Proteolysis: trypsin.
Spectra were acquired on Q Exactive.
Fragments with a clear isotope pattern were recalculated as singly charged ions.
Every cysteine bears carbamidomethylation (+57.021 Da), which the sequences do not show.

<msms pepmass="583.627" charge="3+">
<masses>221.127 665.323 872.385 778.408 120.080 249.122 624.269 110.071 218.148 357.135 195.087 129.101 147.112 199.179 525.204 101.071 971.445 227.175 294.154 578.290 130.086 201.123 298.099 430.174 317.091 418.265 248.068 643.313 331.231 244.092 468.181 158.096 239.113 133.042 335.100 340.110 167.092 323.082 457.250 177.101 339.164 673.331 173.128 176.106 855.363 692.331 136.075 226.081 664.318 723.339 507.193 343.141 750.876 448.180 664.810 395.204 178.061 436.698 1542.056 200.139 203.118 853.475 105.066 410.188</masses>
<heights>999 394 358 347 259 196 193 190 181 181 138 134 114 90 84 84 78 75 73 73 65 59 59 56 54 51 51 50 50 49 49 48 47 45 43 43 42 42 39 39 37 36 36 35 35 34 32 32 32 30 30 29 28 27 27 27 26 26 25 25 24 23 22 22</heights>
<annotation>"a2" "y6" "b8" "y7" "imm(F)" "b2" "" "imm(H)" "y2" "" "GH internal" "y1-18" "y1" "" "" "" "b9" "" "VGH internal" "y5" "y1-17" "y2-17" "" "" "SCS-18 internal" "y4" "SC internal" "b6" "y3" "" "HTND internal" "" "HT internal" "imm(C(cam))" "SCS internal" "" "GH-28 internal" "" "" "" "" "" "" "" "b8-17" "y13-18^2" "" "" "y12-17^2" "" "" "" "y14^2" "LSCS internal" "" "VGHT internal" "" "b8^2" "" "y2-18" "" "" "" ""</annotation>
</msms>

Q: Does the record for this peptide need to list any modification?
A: No modification to report.

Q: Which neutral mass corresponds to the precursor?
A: The neutral mass is 1747.859 Da, from (m/z − 1.00728) × 3.

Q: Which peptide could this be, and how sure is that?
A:
* TFVGHTNDVLSCSIAK (0.99)

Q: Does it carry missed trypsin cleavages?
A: No site was missed.

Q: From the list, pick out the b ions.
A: b2, b6, b8 and b9.

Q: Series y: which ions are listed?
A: y1, y2, y3, y4, y5, y6, y7 and y14.